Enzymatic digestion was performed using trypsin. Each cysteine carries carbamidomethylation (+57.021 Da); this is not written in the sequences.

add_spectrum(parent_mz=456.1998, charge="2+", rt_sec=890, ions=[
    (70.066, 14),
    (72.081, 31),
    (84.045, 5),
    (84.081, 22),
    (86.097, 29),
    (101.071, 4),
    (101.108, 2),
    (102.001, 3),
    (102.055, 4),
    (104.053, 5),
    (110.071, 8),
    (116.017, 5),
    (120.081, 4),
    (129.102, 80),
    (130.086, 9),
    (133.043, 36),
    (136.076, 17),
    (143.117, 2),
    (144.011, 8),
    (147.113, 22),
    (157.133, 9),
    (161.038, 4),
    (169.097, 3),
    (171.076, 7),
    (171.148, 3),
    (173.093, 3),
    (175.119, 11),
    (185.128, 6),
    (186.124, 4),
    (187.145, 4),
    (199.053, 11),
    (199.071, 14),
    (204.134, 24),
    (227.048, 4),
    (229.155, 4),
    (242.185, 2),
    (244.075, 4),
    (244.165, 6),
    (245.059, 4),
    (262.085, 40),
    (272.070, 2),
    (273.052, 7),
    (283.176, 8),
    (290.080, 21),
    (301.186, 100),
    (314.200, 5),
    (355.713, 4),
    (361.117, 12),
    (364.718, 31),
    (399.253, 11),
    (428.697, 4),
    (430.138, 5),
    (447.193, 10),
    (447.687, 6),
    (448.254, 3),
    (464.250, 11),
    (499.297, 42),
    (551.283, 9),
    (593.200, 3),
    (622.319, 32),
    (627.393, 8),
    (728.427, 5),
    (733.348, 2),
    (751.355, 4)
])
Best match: CEASYPGK
Assignment confidence: 0.99
Modified residues: only the fixed ones
Molecular formula: C38H58N10O14S
Calculated mass: 910.3855 Da
Precursor mass error: -0.5 ppm
Intensity explained: 61%
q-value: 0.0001
Precursor neutral mass: 910.385 Da
Residues the ladder does not order: none
Fragment annotation:
* 301.19 = y3
* 129.10 = y1-H2O
* 262.09 = a2
* 133.04 = a1
* 622.32 = y6
* 204.13 = y2
* 147.11 = y1
* 84.08 = imm. K-NH3
* 290.08 = b2
* 136.08 = imm. Y
* 70.07 = imm. P
* 361.12 = b3
* 464.25 = y4
* 447.19 = prec-H2O 2+
* 130.09 = y1-NH3
* 551.28 = y5
* 283.18 = y3-H2O
* 447.69 = prec-NH3 2+
* 430.14 = b4-H2O
* 84.05 = imm. E-H2O
* 186.12 = y2-H2O
* 102.06 = imm. E
* 751.36 = y7
* 593.20 = b5-H2O
* 101.11 = imm. K
* 733.35 = y7-H2O
* 272.07 = b2-H2O